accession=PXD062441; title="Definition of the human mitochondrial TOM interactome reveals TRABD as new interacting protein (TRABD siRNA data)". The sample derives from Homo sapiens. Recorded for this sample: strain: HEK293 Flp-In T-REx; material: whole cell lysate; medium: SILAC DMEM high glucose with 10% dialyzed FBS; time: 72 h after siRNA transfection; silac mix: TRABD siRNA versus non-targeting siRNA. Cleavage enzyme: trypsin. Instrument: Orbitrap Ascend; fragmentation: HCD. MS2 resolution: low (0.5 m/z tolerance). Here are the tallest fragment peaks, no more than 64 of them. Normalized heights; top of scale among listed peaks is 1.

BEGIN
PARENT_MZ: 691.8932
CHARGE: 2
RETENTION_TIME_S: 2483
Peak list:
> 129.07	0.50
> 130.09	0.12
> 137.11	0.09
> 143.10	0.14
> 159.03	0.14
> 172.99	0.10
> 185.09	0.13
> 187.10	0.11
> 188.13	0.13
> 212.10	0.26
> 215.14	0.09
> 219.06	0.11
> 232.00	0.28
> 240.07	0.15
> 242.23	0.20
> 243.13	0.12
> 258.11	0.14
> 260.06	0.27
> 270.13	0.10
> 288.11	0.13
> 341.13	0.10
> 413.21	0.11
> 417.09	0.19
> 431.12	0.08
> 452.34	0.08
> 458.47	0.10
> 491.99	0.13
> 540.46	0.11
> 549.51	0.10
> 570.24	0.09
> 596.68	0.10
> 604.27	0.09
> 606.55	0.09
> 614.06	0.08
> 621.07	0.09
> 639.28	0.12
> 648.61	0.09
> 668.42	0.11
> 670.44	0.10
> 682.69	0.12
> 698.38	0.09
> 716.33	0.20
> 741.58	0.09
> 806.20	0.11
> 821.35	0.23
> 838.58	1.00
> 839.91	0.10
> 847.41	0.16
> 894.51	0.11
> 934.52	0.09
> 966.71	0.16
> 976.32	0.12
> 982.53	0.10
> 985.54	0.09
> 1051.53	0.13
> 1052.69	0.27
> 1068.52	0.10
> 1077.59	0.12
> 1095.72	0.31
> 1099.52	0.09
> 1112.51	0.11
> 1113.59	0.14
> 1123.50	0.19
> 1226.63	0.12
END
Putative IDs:
1. [Carbamidomethyl]-VMEKPSPLLVGR (medium, 80%)
Measured neutral mass: 1381.772 Da
Interpreted peaks: 129.07 = a1, 215.14 = y2-NH3, 232.00 = y2, 260.06 = a2, 270.13 = b2-H2O, 288.11 = b2, 417.09 = b3, 540.46 = y5-NH3, 614.06 = y11++, 741.58 = y7, 838.58 = y8, 966.71 = y9, 1052.69 = b9, 1095.72 = y10, 1226.63 = y11